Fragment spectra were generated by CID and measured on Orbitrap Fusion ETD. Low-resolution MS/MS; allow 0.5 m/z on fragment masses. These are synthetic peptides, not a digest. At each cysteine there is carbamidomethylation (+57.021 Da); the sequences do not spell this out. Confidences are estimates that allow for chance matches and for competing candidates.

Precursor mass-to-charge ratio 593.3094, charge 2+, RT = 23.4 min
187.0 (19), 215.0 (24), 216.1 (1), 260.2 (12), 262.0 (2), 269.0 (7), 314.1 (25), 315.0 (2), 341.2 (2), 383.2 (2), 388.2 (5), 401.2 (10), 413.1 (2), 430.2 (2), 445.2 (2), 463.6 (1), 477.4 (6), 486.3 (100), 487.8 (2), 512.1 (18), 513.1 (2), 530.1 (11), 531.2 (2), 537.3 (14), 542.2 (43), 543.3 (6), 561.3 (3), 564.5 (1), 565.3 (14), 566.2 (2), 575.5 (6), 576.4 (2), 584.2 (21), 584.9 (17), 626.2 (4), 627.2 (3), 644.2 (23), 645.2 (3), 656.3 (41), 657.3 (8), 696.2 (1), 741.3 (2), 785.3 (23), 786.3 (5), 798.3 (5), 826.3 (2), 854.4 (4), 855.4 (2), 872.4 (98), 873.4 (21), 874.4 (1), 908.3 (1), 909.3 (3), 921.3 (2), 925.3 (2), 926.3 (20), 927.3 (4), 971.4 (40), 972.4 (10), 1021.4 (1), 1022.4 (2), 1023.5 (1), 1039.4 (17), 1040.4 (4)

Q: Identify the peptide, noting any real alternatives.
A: {"DVVSENPGQIK": "99%"}

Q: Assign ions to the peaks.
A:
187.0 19 a2
215.0 24 b2
216.1 1 none
260.2 12 y2
262.0 2 none
269.0 7 none
314.1 25 b3
315.0 2 none
341.2 2 none
383.2 2 b4-H2O
388.2 5 y3
401.2 10 b4
413.1 2 none
430.2 2 none
445.2 2 y4
463.6 1 none
477.4 6 none
486.3 100 y9 2+
487.8 2 none
512.1 18 b5-H2O
513.1 2 b5-H2O isotope
530.1 11 b5
531.2 2 b5 isotope
537.3 14 none
542.2 43 y5
543.3 6 y5 isotope
561.3 3 none
564.5 1 none
565.3 14 none
566.2 2 none
575.5 6 none
576.4 2 none
584.2 21 precursor-H2O 2+
584.9 17 none
626.2 4 b6-H2O
627.2 3 none
644.2 23 b6
645.2 3 b6 isotope
656.3 41 y6
657.3 8 y6 isotope
696.2 1 none
741.3 2 b7
785.3 23 y7
786.3 5 y7 isotope
798.3 5 b8
826.3 2 none
854.4 4 y8-H2O
855.4 2 none
872.4 98 y8
873.4 21 y8 isotope
874.4 1 none
908.3 1 b9-H2O
909.3 3 b9-NH3
921.3 2 none
925.3 2 none
926.3 20 b9
927.3 4 b9 isotope
971.4 40 y9
972.4 10 y9 isotope
1021.4 1 b10-H2O
1022.4 2 none
1023.5 1 none
1039.4 17 b10
1040.4 4 b10 isotope

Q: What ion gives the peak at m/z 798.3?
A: The signal at m/z 798.3 is annotated b8: the first 8 residues (DVVSENPG), charge 1+.